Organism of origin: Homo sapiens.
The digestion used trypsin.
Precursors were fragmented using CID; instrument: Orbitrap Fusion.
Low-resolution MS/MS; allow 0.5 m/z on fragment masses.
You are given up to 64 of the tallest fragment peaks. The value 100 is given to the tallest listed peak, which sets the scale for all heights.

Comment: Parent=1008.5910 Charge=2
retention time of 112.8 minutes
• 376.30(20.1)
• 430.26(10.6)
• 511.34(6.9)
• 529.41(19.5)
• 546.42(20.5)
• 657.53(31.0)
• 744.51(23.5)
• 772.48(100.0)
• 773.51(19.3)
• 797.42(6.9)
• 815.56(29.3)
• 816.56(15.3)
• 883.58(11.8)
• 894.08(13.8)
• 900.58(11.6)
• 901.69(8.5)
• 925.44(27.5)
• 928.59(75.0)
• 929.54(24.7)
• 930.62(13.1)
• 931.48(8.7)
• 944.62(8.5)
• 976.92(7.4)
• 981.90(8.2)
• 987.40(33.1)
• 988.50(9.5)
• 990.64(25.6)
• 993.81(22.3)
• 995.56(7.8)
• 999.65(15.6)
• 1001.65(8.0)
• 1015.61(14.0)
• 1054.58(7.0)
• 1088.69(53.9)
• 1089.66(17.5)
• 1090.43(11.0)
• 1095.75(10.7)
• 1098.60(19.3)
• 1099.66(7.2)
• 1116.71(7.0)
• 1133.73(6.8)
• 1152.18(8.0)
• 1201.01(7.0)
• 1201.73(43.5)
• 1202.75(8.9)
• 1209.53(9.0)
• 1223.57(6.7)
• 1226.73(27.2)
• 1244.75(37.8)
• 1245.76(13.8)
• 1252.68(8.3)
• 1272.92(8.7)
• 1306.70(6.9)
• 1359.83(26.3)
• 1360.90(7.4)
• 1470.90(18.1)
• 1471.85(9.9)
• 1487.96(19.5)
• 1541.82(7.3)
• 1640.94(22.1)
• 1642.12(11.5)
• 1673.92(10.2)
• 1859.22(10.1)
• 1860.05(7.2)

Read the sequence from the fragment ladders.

Precursor record: m/z 1008.5910 | charge 2+ | neutral mass 2015.167 Da.

y series read C-terminus first; origin at water plus a proton (19.018):
y1 376.30: +357.28 = K(+229.16)
y3 546.42: +170.12 = a mass that would fit A + V, or G + L/I
y5 772.48: +226.06 = a mass that would fit E + P, or L/I + L/I
y6 900.58: +128.10 = Q
y7 1001.65: +101.07 = T
y8 1088.69: +87.04 = S
y9 1201.73: +113.04 = L/I
y10 1272.92: +71.19 = A
y11 1359.83: +86.91 = S
y12 1487.96: +128.13 = Q
y? 1673.92: +185.96 = a mass that would fit W, or A + D, or E + G, or S + V
Whole peptide (MH+) minus the last y ion: 342.25 = L/I with the terminal +229.16

b ions: N-terminus first, starting mass one proton (1.007):
b2 430.26: +429.25 = a mass that would fit A + E, or L/I + S, or T + V, after taking off the terminal +229.16
b3 529.41: +99.15 = V
b4 657.53: +128.12 = Q
b5 744.51: +86.98 = S
b6 815.56: +71.05 = A
b7 928.59: +113.03 = L/I
b8 1015.61: +87.02 = S
b9 1116.71: +101.10 = T
b10 1244.75: +128.04 = Q
b12 1470.90: +226.15 = a mass that would fit E + P, or L/I + L/I
b13 1541.82: +70.92 = A
b14 1640.94: +99.12 = V
Going from the last b ion to the whole peptide (MH+ minus water): 357.22 = K(+229.16)

Joining the ladders at b 430.26 and y 1673.92: 87.00 = S

That gives [+229.1629]-LSVQSALSTQ(226.15 Da)AVK[+229.1629]; these steps do not settle the rest. L stands for leucine or isoleucine, which have the same mass.

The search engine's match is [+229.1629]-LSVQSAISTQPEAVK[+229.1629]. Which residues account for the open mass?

PE weighs 226.095, for the gap of 226.15.
Peptide mass: 2015.167 Da (calculated).

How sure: 99%
Peak labels: 376.30 y1, 546.42 y3, 772.48 y5, 900.58 y6, 1001.65 y7, 1088.69 y8, 1201.73 y9, 1272.92 y10, 1359.83 y11, 1487.96 y12, 1673.92 y14, 430.26 b2, 529.41 b3, 657.53 b4, 744.51 b5, 815.56 b6, 928.59 b7, 1015.61 b8, 1116.71 b9, 1244.75 b10, 1470.90 b12, 1541.82 b13, 1640.94 b14, 883.58 y6-NH3, 511.34 b3-H2O, 797.42 b6-H2O, 1098.60 b9-H2O, 1226.73 b10-H2O, 999.65 precursor-H2O++, 773.51 y5 iso1, 816.56 b6 iso1, 901.69 y6 iso1, 929.54 b7 iso1, 1089.66 y8 iso1, 1202.75 y9 iso1, 1245.76 b10 iso1, 1360.90 y11 iso1, 1471.85 b12 iso1, 1642.12 b14 iso1